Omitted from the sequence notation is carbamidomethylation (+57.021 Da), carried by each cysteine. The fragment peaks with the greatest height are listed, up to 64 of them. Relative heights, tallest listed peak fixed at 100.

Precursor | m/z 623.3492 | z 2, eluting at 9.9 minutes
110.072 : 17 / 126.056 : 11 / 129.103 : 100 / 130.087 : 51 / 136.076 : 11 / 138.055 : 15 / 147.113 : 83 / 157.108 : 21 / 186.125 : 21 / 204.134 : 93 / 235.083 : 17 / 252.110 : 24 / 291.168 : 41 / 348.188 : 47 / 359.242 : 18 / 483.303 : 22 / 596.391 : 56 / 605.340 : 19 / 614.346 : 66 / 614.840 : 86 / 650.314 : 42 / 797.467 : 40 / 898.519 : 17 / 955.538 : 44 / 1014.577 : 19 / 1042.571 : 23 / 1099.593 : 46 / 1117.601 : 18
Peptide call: RNIVISGGTGSGK - 0.99
Elemental formula: C51H92N18O18
Theoretical neutral mass: 1244.6837 Da
Mass error: +0.1 ppm
Share of listed intensity explained: 84%
Cleavages seen: 7 of 12
Neutral mass: 1244.684 Da
Order not fixed by the main ion series: R1-V4, S6-G8
Labelled peaks:
- 129.103: y1-H2O
- 130.087: y1-NH3
- 147.113: y1
- 186.125: y2-H2O
- 204.134: y2
- 291.168: y3
- 348.188: y4
- 483.303: b4
- 596.391: b5
- 614.346: parent-H2O++
- 614.840: parent-NH3++
- 650.314: y8
- 797.467: b8
- 898.519: b9
- 955.538: b10
- 1014.577: a11
- 1042.571: b11
- 1099.593: b12

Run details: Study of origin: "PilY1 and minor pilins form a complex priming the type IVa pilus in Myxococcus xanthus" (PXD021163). The sample material stems from Myxococcus xanthus DK 1622. Sample conditions: strain: DK1622 derivative. Protease used: trypsin. These spectra were measured on Q Exactive.